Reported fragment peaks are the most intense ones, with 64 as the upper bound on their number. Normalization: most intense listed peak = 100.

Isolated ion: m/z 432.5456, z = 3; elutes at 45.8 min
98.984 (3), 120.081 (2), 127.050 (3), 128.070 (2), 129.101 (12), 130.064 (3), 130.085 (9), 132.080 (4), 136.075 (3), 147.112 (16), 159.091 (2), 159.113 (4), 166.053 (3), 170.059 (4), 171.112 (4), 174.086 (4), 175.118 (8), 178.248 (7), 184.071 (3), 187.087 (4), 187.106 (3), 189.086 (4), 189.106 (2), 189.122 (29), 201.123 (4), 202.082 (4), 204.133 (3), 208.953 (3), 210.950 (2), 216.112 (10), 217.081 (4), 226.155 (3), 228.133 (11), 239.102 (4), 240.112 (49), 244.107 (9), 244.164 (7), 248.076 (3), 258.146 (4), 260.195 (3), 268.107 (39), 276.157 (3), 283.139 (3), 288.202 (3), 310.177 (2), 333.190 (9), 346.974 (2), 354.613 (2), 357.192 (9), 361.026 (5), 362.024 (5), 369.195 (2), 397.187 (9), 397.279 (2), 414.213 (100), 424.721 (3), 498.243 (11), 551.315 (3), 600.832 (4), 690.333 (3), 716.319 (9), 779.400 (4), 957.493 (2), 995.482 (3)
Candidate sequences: {"NSVSENNFKEK": "high, 99%"}
PTMs: none
Theoretical neutral mass: 1294.6153 Da
Share of listed intensity explained: 18%
Cleavages seen: 7 of 10
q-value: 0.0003
Neutral mass: 1294.615 Da
Residues the ladder does not order: N1-S2, S4-E5, F8-K9
Assigned peaks:
mz,ion
120.081,imm F
129.101,y1-H2O
130.085,y1-NH3
147.112,y1
174.086,a2
184.071,b2-H2O
202.082,b2
258.146,y2-H2O
276.157,y2
283.139,b3-H2O
333.190,y5²⁺
498.243,y8²⁺
551.315,y4
779.400,y6
995.482,y8

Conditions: Sample conditions: organism: Saccharomyces cerevisiae. The enzyme used for digestion was trypsin. MS/MS fragmentation: HCD.